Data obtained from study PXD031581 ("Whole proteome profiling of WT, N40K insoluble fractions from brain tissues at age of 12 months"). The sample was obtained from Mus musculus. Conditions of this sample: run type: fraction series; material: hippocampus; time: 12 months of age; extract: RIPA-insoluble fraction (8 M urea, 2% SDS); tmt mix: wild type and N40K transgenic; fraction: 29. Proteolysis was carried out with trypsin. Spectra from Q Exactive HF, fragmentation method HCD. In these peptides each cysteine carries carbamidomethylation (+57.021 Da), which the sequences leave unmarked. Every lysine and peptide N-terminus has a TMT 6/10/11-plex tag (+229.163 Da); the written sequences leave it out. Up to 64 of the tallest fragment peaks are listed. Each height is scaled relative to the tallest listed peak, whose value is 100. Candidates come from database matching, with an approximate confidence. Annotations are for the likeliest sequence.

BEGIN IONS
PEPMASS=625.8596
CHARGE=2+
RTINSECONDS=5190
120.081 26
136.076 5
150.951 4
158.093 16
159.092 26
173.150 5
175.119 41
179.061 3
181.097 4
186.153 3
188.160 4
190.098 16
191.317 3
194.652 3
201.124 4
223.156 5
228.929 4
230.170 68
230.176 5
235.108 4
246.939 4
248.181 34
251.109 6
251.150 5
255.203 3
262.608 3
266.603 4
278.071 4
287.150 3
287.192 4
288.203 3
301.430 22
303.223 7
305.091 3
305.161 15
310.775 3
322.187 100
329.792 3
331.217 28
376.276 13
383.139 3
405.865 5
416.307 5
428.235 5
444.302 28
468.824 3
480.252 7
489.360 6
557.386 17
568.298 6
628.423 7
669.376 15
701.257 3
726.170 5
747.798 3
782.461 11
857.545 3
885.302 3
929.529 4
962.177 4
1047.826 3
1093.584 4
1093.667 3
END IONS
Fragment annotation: 120.08 -> imm(F), 158.09 -> y1-NH3, 159.09 -> imm(W), 175.12 -> y1, 230.17 -> whole tag, 303.22 -> a1, 305.16 -> y2-NH3, 322.19 -> y2, 331.22 -> b1, 416.31 -> a2, 444.30 -> b2, 557.39 -> b3, 628.42 -> b4, 929.53 -> b6
Possible sequences:
1. TIIAWDFR, 98%
Mods: only the fixed ones; Theoretical neutral mass: 1249.7022 Da; Mass error: +2.0 ppm; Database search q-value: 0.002; Neutral mass: 1249.705 Da; Order taken from the database: W5-D6